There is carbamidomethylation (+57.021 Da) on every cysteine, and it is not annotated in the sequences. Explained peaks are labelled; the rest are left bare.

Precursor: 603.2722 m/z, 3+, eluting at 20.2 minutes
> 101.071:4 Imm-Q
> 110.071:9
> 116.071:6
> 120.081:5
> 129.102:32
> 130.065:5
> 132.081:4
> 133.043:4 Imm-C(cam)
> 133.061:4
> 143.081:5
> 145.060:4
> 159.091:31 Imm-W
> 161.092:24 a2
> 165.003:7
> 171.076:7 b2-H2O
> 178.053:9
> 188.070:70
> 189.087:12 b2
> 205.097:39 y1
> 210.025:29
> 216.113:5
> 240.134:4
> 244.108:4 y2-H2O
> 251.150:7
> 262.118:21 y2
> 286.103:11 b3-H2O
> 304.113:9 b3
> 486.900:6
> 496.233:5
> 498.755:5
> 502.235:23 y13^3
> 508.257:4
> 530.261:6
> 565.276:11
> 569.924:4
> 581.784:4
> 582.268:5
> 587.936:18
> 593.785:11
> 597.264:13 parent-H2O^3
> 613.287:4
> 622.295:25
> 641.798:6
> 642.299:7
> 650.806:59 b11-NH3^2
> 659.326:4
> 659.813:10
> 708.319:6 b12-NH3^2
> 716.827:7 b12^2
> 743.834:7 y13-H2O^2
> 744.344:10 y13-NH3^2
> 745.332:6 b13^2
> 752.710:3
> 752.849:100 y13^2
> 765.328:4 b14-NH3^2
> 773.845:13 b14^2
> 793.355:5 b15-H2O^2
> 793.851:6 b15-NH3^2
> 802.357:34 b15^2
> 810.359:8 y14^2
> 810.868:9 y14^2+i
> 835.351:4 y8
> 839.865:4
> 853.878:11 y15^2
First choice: TSDPRKQCSKEDGGGW, firm, 99%
Mods: only the fixed ones
Elemental formula: C73H114N24O28S
Backbone bonds with an ion: 8 of 15
Source protein: Fibrinogen beta chain (FGB, P02675)
Residues: 417-432
Organism: Homo sapiens
Neutral mass: 1806.795 Da
Order taken from the database: P4-C8, S9-D12

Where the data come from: organism=Homo sapiens. Sample conditions: material: prefrontal cortex, sarkosyl-insoluble filament extract; clinical group: FTLD-TDP type C; extract: sarkosyl-insoluble, chymotrypsin digest; fraction: 1. Digest: chymotrypsin. MS/MS on Q Exactive Plus, fragmentation by HCD.